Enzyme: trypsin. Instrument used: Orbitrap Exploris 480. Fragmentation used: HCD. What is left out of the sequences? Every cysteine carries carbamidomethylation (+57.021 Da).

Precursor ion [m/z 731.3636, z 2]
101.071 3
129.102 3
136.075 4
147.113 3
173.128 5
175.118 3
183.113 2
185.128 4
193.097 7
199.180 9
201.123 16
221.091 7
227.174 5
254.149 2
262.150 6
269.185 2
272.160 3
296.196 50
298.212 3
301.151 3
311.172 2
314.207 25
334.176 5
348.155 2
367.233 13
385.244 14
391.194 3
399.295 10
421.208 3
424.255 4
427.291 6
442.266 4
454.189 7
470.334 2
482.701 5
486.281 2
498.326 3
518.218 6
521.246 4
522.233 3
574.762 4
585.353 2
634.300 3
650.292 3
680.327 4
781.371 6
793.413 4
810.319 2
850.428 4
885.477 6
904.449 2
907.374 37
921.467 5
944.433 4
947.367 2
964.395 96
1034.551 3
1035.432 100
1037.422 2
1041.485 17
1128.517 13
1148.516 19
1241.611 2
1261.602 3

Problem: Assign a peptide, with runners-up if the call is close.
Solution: {"LSLIAGPCQMESR": "99%"}

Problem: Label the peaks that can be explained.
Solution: y9 1035.43, y8 964.40, b3-H2O 296.20, y7 907.37, b3 314.21, y10 1148.52, b2 201.12, SLIA internal 385.24, a4 399.30, LI-CO internal 199.18, y7^2 454.19, b4 427.29, y9^2 518.22, y2 262.15, y8^2 482.70, LI internal 227.17, a2 173.13, IA internal 185.13, y10^2 574.76, y4 522.23, y5 650.29, y11 1261.60, y1 175.12, b5 498.33, y3 391.19, Q immonium 101.07, LIA internal 298.21, a5 470.33, b2-H2O 183.11, y6 810.32, y8-NH3 947.37
Probable second peptide in the scan: GYISPYFATDAEK/2 at m/z 731.35, with y1 147.11, b2 221.09, b3 334.18, b4 421.21, y6 634.30, y7 781.37, y8 944.43, y9 1041.49, y10 1128.52